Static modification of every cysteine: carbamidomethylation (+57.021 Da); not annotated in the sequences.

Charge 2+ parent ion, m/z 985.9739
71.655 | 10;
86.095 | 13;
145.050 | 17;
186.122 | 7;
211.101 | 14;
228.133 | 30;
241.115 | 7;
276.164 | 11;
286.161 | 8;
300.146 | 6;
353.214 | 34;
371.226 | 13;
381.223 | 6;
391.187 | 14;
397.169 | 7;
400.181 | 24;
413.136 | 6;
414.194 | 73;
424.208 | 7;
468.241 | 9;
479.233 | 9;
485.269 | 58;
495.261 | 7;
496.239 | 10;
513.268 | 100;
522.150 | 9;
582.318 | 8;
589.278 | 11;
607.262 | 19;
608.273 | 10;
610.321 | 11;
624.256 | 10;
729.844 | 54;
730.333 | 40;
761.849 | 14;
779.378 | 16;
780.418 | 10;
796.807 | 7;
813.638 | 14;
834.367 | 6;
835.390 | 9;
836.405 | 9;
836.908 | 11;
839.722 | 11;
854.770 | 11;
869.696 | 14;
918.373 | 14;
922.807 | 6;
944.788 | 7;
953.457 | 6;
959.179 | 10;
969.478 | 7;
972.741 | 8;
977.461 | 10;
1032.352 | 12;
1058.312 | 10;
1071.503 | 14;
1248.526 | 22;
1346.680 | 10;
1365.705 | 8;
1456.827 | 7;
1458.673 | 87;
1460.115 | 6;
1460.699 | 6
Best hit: ADLNVPLGDNQNITDDTR
How sure: near certain, 99%
Runners-up: none close
Theoretical neutral mass: 1969.9341 Da; Intensity explained: 58%; Neutral mass: 1969.933 Da; Order taken from the database: A1-L3, D9-I13, T14-D15, T17-R18
Peak assignments: imm. L/I = 86.10, int LN = 228.13, y(2) = 276.16, y(3) = 391.19, b(4)-NH3 = 397.17, int LGDN = 400.18, b(4) = 414.19, a(5) = 485.27, b(5)-H2O = 495.26, b(5)-NH3 = 496.24, b(5) = 513.27, a(6) = 582.32, y(5) = 607.26, b(6) = 610.32, y(13)++ = 729.84, y(14)++ = 779.38, b(8) = 780.42, y(15)++ = 836.41, y(15)++ isotope = 836.91, p-NH3++ = 977.46, y(11) = 1248.53, b(13)-H2O = 1346.68, y(13) = 1458.67

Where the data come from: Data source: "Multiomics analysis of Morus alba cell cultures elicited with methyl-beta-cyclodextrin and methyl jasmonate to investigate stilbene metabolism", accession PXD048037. Biological source: Morus alba. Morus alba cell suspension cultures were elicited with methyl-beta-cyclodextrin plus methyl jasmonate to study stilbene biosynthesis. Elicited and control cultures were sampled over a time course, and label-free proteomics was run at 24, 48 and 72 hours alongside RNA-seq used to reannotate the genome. The sample: material: suspension culture cells; extract: total protein, phenol extraction, tryptic digest. enzyme=trypsin. How were the spectra acquired? On 6550 iFunnel Q-TOF LC/MS, using CID.